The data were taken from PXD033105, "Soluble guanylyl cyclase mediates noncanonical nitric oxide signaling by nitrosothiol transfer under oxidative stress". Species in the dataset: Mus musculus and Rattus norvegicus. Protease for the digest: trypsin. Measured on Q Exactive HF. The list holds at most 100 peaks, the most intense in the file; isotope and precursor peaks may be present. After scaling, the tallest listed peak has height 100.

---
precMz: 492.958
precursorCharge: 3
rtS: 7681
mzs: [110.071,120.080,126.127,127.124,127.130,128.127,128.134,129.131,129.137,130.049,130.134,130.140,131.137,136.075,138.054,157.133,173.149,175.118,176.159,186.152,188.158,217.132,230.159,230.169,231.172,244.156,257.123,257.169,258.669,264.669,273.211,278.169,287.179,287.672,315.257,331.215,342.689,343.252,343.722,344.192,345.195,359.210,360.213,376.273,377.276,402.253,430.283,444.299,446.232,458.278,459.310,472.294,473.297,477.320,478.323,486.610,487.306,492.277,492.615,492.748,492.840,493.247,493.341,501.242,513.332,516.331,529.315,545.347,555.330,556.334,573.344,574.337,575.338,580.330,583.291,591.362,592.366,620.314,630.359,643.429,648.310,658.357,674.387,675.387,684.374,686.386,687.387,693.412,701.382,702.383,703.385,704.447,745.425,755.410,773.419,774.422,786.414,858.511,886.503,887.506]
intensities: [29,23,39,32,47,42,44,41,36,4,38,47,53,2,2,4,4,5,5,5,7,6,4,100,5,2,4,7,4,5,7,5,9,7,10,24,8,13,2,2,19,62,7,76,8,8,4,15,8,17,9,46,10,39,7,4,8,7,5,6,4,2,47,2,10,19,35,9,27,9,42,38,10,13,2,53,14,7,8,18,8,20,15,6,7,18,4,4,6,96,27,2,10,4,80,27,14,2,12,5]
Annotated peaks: 126.127 reporter | 127.124 reporter | 127.130 reporter | 128.127 reporter | 128.134 reporter | 129.131 reporter | 129.137 reporter | 130.134 reporter | 130.140 reporter | 131.137 reporter | 230.159 y2-18^2 | 230.169 intact tag | 231.172 intact tag 13C | 287.179 y3-18^2 | 287.672 y3-17^2 | 331.215 a1 | 343.722 y4-18^2 | 359.210 b1 | 360.213 b1 13C | 376.273 y1 | 377.276 y1 13C | 444.299 a2 | 459.310 y2-18 | 472.294 b2 | 473.297 b2 13C | 477.320 y2 | 478.323 y2 13C | 545.347 a3 | 555.330 b3-18 | 556.334 b3-18 13C | 573.344 b3 | 574.337 y3-17 | 575.338 y3-17 13C | 591.362 y3 | 592.366 y3 13C | 674.387 a4 | 675.387 a4 13C | 684.374 b4-18 | 702.383 b4 | 703.385 b4 13C | 704.447 y4 | 745.425 a5 | 755.410 b5-18 | 773.419 b5 | 774.422 b5 13C | 858.511 a6 | 886.503 b6 | 887.506 b6 13C
Proposed peptide: [TMT6plex]-ELTEALNTK[TMT6plex] (0.99)
Modifications: a TMT 6/10/11-plex tag on the N-terminus and a TMT 6/10/11-plex tag on K9
Formula: C59[13C]8H115N13[15N]2O21
Intensity explained: 73%
From protein: Frataxin, mitochondrial (Fxn, D3ZYW7)
Location: 187-195
Protein's organism: Rattus norvegicus
Measured neutral mass: 1475.852 Da
Probably mixed in: [TMT6plex]-DIAEQLGM[Oxidation]K[TMT6plex]/3 at m/z 493.61, with 458.278 b2 | 529.315 b3 | 580.330 y3 | 658.357 b4 | 693.412 y4 | 786.414 b5